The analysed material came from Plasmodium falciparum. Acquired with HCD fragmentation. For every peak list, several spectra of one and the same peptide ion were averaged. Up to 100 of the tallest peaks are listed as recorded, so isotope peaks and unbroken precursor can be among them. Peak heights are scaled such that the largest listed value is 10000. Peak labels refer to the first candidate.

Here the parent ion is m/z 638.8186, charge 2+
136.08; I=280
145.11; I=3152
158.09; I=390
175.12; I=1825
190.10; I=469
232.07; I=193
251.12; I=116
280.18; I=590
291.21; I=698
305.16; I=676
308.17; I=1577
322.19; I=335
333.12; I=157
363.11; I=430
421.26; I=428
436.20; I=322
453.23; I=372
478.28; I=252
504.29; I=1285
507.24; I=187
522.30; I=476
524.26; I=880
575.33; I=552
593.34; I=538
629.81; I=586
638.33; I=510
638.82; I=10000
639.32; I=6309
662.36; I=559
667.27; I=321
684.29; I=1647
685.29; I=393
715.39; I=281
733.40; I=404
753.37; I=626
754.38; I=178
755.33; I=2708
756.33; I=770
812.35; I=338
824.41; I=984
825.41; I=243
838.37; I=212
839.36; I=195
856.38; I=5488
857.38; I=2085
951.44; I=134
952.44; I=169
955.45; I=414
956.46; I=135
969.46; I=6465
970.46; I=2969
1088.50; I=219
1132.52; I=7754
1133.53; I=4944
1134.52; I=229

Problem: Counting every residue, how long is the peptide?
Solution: 9 residues.

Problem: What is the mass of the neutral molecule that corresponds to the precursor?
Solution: 1275.623 Da, calculated as (m/z − 1.00728) × 2.

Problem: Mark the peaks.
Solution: immonium Y 136.08, cleaved tag 145.11, y1-NH3 158.09, y1 175.12, int. AC[Carbamidomethyl] 232.07, a1 280.18, y2-NH3 305.16, b1 308.17, y2 322.19, int. TAC[Carbamidomethyl] 333.12, int. C[Carbamidomethyl]AM 363.11, b2 421.26, y3-NH3 436.20, y3 453.23, b3-H2O 504.29, y4-NH3 507.24, b3 522.30, y4 524.26, b4-H2O 575.33, b4 593.34, p-H2O(2+) 629.81, p(2+) 638.82, p(2+) 13C 639.32, y5-NH3 667.27, y5 684.29, y5 13C 685.29, b5 753.37, b5 13C 754.38, y6 755.33, y6 13C 756.33, b6 824.41, b6 13C 825.41, y7-H2O 838.37, y7-NH3 839.36, y7 856.38, y7 13C 857.38, y8-H2O 951.44, b7 955.45, b7 13C 956.46, y8 969.46, y8 13C 970.46

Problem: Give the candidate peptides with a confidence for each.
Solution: [iTRAQ4plex]-YLTAC[Carbamidomethyl]AMFR [secure, 99%]

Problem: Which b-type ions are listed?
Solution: b1, b2, b3, b4, b5, b6 and b7.

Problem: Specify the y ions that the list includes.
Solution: y1, y2, y3, y4, y5, y6, y7 and y8.

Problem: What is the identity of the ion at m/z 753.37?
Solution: Peak m/z 753.37 -> b5: the first 5 residues (YLTAC), charge 1+.

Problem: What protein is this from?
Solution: Tubulin beta chain (PF10_0084, Q7KQL5), residues 310 to 318.